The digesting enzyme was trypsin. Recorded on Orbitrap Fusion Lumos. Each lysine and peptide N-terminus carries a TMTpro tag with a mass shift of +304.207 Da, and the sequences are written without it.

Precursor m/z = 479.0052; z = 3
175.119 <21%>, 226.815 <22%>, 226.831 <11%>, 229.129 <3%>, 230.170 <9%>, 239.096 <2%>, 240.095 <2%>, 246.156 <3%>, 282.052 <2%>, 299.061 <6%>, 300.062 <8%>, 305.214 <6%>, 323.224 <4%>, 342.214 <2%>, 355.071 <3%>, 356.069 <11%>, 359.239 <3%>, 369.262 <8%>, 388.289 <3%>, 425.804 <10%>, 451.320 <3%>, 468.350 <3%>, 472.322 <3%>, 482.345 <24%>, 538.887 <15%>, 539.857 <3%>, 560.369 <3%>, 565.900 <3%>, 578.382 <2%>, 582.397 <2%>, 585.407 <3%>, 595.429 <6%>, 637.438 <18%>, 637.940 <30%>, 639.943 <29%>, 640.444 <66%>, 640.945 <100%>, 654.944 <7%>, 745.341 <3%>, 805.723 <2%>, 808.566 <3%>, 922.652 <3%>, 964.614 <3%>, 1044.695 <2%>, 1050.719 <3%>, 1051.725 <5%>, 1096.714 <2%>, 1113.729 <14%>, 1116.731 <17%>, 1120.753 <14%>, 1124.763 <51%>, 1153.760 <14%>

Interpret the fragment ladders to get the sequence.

The precursor, m/z 479.0052 with charge state 3+, has neutral mass 1433.994 Da.

y series, reading in from the C-terminus, initial value water plus a proton (19.018):
y1 175.119: +156.101 = R
y2 246.156: +71.037 = A
y3 359.239: +113.083 = L/I
y4 472.322: +113.083 = L/I
y5 585.407: +113.085 = L/I
What is left from the last y ion to MH+: 849.59 = a mass that would fit K(+304.21) + L/I, after taking off the terminal +304.21

That gives [849.59]LLLAR; these steps do not settle the rest. Mass does not tell L from I, so L stands for either.

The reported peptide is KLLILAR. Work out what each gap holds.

849.59: (tmtpro)-K(tmtpro)L, 849.593 by calculation
Its calculated mass is 1433.994 Da, and the precursor gives 1433.994.

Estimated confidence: 99%
Fragment ions: y1 at 175.119 | y2-NH3 at 229.129 | y2 at 246.156 | intact tag at 305.214 | y3-NH3 at 342.214 | y3 at 359.239 | b1++ at 369.262 | b2++ at 425.804 | y4 at 472.322 | b3++ at 482.345 | b4++ at 538.887 | y5 at 585.407 | b5++ at 595.429